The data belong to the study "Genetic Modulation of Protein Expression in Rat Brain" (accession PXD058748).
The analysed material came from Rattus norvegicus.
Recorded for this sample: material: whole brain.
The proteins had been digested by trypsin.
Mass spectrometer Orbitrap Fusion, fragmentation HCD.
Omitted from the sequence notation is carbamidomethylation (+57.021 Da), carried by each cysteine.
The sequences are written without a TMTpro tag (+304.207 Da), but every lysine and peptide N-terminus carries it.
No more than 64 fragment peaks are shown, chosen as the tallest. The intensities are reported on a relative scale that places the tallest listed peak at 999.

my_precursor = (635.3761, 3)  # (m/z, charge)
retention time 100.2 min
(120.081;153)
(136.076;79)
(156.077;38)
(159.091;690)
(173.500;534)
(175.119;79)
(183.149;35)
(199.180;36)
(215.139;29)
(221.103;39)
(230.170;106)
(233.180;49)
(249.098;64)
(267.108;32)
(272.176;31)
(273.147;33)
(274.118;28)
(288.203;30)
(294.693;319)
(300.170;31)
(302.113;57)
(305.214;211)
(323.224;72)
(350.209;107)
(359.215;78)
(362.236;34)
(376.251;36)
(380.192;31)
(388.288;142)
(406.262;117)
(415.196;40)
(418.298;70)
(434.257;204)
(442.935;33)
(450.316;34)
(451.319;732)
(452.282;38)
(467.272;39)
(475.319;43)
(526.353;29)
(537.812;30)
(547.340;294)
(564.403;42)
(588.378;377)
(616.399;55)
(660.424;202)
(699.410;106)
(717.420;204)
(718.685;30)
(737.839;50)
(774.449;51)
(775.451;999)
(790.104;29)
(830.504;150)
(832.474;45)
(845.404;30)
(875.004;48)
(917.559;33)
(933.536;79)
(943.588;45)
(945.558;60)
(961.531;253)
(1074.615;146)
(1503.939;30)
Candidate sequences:
1. ELIDWLIEHK (confidence 0.99)
PTMs: only the fixed ones; Elemental formula: C77[13C]14H144N16[15N]4O23; Explained intensity: 71%; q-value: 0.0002; From protein: DEP domain containing MTOR-interacting protein (Deptor, F1M8Y4); Position in protein: 68-77; Taxon: Rattus norvegicus; Neutral mass: 1903.106 Da
Fragment ions:
(120.081;153) <?>
(136.076;79) <?>
(156.077;38) <?>
(159.091;690) <imm. W>
(173.500;534) <?>
(175.119;79) <?>
(183.149;35) <?>
(199.180;36) <?>
(215.139;29) <?>
(221.103;39) <?>
(230.170;106) <?>
(233.180;49) <?>
(249.098;64) <internal EH-18>
(267.108;32) <internal EH>
(272.176;31) <internal WL-28>
(273.147;33) <?>
(274.118;28) <internal DW-28>
(288.203;30) <?>
(294.693;319) <y(2)^2+>
(300.170;31) <internal WL>
(302.113;57) <internal DW>
(305.214;211) <cleaved tag>
(323.224;72) <?>
(350.209;107) <y(3)-18^2+>
(359.215;78) <y(3)^2+>
(362.236;34) <?>
(376.251;36) <?>
(380.192;31) <internal IEH>
(388.288;142) <?>
(406.262;117) <a(1)>
(415.196;40) <internal IDW>
(418.298;70) <?>
(434.257;204) <b(1)>
(442.935;33) <?>
(450.316;34) <?>
(451.319;732) <y(1)>
(452.282;38) <?>
(467.272;39) <?>
(475.319;43) <?>
(526.353;29) <?>
(537.812;30) <?>
(547.340;294) <b(2)>
(564.403;42) <?>
(588.378;377) <y(2)>
(616.399;55) <?>
(660.424;202) <b(3)>
(699.410;106) <y(3)-18>
(717.420;204) <y(3)>
(718.685;30) <?>
(737.839;50) <?>
(774.449;51) <?>
(775.451;999) <b(4)>
(790.104;29) <?>
(830.504;150) <y(4)>
(832.474;45) <?>
(845.404;30) <?>
(875.004;48) <?>
(917.559;33) <?>
(933.536;79) <a(5)>
(943.588;45) <y(5)>
(945.558;60) <?>
(961.531;253) <b(5)>
(1074.615;146) <b(6)>
(1503.939;30) <?>